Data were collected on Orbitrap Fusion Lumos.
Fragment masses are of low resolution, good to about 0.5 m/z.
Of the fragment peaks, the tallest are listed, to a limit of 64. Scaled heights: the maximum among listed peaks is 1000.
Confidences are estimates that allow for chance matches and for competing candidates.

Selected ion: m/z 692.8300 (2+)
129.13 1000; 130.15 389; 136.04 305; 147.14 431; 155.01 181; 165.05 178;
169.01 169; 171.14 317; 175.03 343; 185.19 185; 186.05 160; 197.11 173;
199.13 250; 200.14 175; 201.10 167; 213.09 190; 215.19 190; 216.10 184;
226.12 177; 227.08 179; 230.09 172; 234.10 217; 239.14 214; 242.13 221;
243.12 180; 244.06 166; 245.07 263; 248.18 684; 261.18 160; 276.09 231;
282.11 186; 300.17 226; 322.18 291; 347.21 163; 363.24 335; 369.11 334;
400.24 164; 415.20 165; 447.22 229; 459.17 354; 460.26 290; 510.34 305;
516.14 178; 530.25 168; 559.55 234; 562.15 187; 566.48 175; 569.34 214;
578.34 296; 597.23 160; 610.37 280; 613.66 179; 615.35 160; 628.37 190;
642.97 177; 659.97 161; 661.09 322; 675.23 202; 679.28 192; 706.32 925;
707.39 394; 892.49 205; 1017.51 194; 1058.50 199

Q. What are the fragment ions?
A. 147.14 (y1), 248.18 (y2), 363.24 (y3), 510.34 (y4), 706.32 (y6), 892.49 (y8), 199.13 (b2), 679.28 (b6), 129.13 (y1-H2O), 562.15 (b5-H2O), 171.14 (a2), 707.39 (y6 iso1)

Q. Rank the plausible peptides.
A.
#1 TPM[+15.9949]M[+15.9949]SVPVFDTK - confident, 99%

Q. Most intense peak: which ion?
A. m/z 129.13 is due to y1-H2O, that is, the last residue (K), charge 1+ after loss of water.

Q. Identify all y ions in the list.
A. y1, y2, y3, y4, y6 and y8.

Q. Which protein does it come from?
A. DNA-directed RNA polymerase I subunit RPA1 (Polr1a, O35134), residues 1268 to 1279.

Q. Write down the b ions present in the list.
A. b2 and b6.